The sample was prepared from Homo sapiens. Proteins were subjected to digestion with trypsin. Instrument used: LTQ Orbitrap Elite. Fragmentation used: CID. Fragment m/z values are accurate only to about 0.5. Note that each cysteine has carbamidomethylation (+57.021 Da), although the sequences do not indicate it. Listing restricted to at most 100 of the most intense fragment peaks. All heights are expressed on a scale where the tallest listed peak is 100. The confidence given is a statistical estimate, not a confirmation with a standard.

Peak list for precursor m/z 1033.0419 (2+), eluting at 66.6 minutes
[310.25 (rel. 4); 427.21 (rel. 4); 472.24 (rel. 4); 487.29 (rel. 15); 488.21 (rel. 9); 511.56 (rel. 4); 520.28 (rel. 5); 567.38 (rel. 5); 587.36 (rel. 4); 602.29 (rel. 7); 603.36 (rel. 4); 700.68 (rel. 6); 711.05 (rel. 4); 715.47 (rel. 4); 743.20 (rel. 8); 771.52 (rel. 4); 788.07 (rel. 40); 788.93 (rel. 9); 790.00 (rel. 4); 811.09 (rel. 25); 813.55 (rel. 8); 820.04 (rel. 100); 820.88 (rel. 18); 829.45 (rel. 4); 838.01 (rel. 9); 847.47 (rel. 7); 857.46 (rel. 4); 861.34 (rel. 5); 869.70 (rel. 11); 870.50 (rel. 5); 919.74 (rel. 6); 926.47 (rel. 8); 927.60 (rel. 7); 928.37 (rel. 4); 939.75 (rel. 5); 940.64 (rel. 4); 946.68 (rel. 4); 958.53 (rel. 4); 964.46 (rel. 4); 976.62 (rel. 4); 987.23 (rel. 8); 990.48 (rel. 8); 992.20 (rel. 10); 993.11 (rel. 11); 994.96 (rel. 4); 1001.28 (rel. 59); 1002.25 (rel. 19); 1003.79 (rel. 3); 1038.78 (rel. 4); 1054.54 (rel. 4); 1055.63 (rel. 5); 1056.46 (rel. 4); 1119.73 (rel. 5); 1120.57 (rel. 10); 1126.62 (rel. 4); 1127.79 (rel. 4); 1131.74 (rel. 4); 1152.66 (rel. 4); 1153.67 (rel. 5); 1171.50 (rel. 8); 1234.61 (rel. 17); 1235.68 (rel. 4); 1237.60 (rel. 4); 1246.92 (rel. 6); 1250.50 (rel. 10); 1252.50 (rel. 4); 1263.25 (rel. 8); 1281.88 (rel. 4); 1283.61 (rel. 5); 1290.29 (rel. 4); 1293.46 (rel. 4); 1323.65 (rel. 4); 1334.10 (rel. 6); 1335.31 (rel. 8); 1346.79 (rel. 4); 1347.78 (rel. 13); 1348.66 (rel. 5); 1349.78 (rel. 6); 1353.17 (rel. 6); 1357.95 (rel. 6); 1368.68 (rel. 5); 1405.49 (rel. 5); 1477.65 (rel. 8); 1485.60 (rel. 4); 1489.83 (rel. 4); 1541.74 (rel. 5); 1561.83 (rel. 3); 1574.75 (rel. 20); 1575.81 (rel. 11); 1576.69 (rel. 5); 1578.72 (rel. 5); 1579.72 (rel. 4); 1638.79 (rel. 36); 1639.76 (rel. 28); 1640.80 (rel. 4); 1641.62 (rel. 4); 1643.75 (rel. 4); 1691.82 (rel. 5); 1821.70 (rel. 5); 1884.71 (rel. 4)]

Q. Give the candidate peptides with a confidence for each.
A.
1) ILTVPGHLDEM[Oxidation]QLDIQAR (very high, 99%)

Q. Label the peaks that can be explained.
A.
- 820.04: y14 2+
- 1638.79: y14
- 1639.76: y14 M+1
- 811.09: y14-H2O 2+
- 1234.61: y10
- 487.29: y4
- 1347.78: y11
- 869.70: y15 2+
- 813.55: b8-H2O
- 990.48: y8
- 602.29: y5
- 1348.66: y11 M+1
- 1578.72: b14
- 1541.74: y13
- 1691.82: b15
- 946.68: b9
- 427.21: b4
- 715.47: y6
- 1235.68: y10 M+1
- 1579.72: b14 M+1
- 310.25: b3-H2O
- 771.52: y13 2+
- 603.36: y5 M+1
- 976.62: y17 2+
- 1561.83: b14-NH3

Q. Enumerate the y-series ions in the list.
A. y4, y5, y6, y8, y10, y11, y13, y14, y15 and y17.

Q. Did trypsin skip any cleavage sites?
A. Missed cleavages: none.